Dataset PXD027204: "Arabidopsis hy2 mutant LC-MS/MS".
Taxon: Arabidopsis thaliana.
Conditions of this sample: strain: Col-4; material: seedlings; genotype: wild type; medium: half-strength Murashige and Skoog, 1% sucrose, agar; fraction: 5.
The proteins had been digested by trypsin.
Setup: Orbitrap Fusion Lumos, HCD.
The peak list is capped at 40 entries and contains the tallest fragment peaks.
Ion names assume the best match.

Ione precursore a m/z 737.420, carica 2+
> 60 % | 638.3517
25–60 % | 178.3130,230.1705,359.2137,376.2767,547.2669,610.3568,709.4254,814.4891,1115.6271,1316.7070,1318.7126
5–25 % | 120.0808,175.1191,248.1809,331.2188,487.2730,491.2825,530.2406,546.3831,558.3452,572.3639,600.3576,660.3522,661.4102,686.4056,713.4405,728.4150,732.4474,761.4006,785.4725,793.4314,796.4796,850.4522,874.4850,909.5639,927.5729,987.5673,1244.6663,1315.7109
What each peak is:
- 230.1705: cleaved tag
- 814.4891: b5
- 547.2669: y5
- 359.2137: b1
- 1115.6271: y10
- 175.1191: y1
- 713.4405: b4
- 600.3576: b3
- 487.2730: b2
- 530.2406: y5-NH3
- 927.5729: b6
- 874.4850: y8
- 728.4150: precursor-H2O++
- 909.5639: b6-H2O
- 761.4006: y7
- 796.4796: b5-H2O
- 987.5673: y9
- 331.2188: a1
- 572.3639: a3
- 660.3522: y6
Assignment: [TMT6plex]-EQLITIPMGSR - secure, 99%
Mods: a TMT 6/10/11-plex tag on the N-terminus; Calculated mass: 1472.8224 Da; Backbone bonds with an ion: 7 of 10; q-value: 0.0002